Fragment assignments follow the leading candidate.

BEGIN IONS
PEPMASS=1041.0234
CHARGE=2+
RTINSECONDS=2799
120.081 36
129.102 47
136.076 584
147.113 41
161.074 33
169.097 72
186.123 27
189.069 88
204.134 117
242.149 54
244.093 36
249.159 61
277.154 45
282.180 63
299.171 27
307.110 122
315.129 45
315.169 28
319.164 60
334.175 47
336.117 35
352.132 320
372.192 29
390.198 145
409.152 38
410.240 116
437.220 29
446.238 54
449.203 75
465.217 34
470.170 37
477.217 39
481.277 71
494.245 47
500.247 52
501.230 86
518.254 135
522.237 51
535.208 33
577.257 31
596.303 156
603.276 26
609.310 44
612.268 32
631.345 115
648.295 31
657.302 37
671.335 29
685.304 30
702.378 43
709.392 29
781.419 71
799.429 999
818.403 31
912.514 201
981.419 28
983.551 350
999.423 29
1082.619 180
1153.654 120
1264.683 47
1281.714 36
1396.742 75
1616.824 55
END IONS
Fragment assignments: y1 = 147.113, y2 = 204.134, y3 = 319.164, y4 = 390.198, y5 = 518.254, y6 = 631.345, y7 = 702.378, y8 = 799.429, y9 = 912.514, y10 = 983.551, y11 = 1082.619, y12 = 1153.654, y13 = 1281.714, y14 = 1396.742, y16 = 1616.824, b2 = 189.069, b3 = 352.132, b4 = 465.217, b5 = 522.237, b6 = 685.304, b9 = 999.423, y1-H2O = 129.102, y2-H2O = 186.123, y5-H2O = 500.247, y5-NH3 = 501.230, y8-H2O = 781.419, y13-NH3 = 1264.683, b9-H2O = 981.419, a2 = 161.074, a4 = 437.220, a5 = 494.245, a6 = 657.302, int(PA) = 169.097, int(LQ) = 242.149, int(DQ) = 244.093, int(YL-CO) = 249.159, int(YL) = 277.154, int(ALP) = 282.180, int(QAV) = 299.171, int(DQA) = 315.129, int(YLG) = 334.175, int(GYD) = 336.117, int(PALQ) = 410.240, int(LGYD) = 449.203, int(PALQA) = 481.277, int(PALQAD) = 596.303, immonium Y = 136.076
Call: GMYLGYDQAVALPALQADGK (confidence 99%)
PTMs: none | Chemical formula: C93H145N23O29S | Monoisotopic mass: 2080.0299 Da | Precursor error: +1.1 ppm | Explained intensity: 89% | Backbone bonds with an ion: 18 of 19 | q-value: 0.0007 | Measured neutral mass: 2080.032 Da

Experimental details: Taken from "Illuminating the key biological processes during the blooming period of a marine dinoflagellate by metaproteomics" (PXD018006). The sample originates from Prorocentrum donghaiense. Recorded for this sample: material: cells (field phytoplankton); setting: coastal sea, dinoflagellate bloom area; extract: tryptic peptides, high-pH reversed-phase fraction. The sample was digested using trypsin. MS2 spectra: HCD, acquired on Q Exactive HF.